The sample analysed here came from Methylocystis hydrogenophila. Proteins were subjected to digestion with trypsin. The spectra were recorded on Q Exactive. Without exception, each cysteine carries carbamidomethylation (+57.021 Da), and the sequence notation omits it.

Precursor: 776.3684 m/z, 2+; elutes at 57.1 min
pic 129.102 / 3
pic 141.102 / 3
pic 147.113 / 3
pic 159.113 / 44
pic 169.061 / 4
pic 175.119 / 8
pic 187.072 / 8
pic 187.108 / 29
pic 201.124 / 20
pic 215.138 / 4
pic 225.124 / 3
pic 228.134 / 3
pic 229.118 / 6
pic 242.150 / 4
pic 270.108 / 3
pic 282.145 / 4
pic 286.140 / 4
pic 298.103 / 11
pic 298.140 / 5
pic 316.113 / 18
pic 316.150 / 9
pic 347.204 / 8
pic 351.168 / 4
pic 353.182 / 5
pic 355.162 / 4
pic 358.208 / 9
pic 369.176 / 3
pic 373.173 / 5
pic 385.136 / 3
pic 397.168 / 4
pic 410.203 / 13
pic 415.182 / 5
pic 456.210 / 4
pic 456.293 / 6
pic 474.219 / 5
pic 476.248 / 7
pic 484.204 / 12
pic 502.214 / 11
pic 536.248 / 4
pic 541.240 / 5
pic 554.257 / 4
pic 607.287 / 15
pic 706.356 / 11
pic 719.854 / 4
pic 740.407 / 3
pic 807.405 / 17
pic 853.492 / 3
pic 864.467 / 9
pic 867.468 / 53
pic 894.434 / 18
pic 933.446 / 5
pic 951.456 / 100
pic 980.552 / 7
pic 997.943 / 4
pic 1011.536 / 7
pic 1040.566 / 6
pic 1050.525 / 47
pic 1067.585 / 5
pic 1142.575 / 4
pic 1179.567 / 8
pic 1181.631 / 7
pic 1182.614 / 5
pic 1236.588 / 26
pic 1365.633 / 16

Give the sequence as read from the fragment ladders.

Since the precursor at m/z 776.3684 has charge 2+, its neutral mass is 1550.722 Da.

With water plus a proton (19.018) as the starting point, the y ladder from the C-terminus reads:
y1 175.119: +156.101 = R
y3 347.204: +172.085 = a gap, perhaps A + T
y4 476.248: +129.044 = E
y5 607.287: +131.039 = M
y6 706.356: +99.069 = V
y7 807.405: +101.049 = T
y8 894.434: +87.029 = S
y9 951.456: +57.022 = G
y10 1050.525: +99.069 = V
y11 1179.567: +129.042 = E
y12 1236.588: +57.021 = G
y13 1365.633: +129.045 = E
Gap from the last y ion to MH+: 186.10 = a gap, perhaps W, or S + V

Stepping through the b ions from the N-terminus, beginning from a proton (1.007):
b2 187.108: +186.101 = a gap, perhaps S + V
b3 316.150: +129.042 = E
b4 373.173: +57.023 = G
b5 502.214: +129.041 = E

These steps get as far as [gap 186.101]EGEVGSTVME[gap 172.085]R, leaving the gaps open.

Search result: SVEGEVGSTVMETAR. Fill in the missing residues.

186.101 Da is SV, whose residues add up to 186.100.
172.085 Da is TA, whose residues add up to 172.085.
Peptide mass: 1550.725 Da (calculated).

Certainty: 99%
Assigned peaks:
a2	159.113
internal-EG-H2O	169.061
y1	175.119
internal-EG	187.072
b2	187.108
internal-TV	201.124
internal-VE	229.118
internal-VEG	286.140
internal-EGE-H2O	298.103
b3-H2O	298.140
internal-EGE	316.113
b3	316.150
y3	347.204
b4-H2O	355.162
b4	373.173
internal-VEGE	415.182
a5	474.219
y4	476.248
b5-H2O	484.204
b5	502.214
y5	607.287
y6	706.356
y7	807.405
y8	894.434
y9-H2O	933.446
y9	951.456
y10	1050.525
y11	1179.567
y12	1236.588
y13	1365.633